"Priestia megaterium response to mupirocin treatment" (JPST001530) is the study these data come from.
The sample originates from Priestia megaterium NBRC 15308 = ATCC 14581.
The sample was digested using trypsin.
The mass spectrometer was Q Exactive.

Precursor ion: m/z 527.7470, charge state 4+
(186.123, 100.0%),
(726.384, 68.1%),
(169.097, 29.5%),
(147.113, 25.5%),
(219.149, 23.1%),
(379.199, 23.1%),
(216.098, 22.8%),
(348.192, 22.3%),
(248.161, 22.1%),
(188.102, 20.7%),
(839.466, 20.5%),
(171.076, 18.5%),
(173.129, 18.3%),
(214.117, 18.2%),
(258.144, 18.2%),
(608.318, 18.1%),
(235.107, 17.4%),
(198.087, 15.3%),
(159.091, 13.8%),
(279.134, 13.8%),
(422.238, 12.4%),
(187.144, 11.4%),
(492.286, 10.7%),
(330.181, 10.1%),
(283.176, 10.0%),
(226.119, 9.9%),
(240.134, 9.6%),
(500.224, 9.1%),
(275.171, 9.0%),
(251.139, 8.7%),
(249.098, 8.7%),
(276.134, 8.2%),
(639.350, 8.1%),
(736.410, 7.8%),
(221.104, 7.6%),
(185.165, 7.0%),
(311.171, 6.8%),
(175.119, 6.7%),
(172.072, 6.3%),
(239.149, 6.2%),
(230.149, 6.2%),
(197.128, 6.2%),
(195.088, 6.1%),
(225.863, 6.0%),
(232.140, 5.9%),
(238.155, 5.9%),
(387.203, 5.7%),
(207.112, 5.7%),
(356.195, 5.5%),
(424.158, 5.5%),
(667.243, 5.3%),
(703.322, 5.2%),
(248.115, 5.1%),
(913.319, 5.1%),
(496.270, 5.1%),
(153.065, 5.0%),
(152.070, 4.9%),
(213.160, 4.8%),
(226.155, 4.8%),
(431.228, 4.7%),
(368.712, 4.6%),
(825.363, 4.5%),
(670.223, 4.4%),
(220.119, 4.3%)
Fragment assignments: 147.113: y_1; 275.171: y_2; 422.238: y_3; 608.318: y_4; 736.410: y_5; 368.712: y_5++; 703.322: y_11++; 214.117: b_2; 258.144: y_2-NH3; 186.123: a_2; 424.158: internal HGND; 159.091: W immonium
Assignment: NVVFDQHGNDMDKWFQK [strong, 90%]
Source protein: Glycosyl transferases group 1 family protein (BG04_3407, A0A0B6ADU0); Location: 602-618; Organism: Priestia megaterium; Neutral mass: 2106.959 Da; Residues the ladder does not order: N1-V2, V3-Q6, H7-D12
Likely co-fragmented peptide: NTISFLMTK, 2+, precursor 527.78. Ions: 216.098: b_2; 248.161: y_2; 379.199: y_3; 492.286: y_4; 639.350: y_5; 726.384: y_6; 839.466: y_7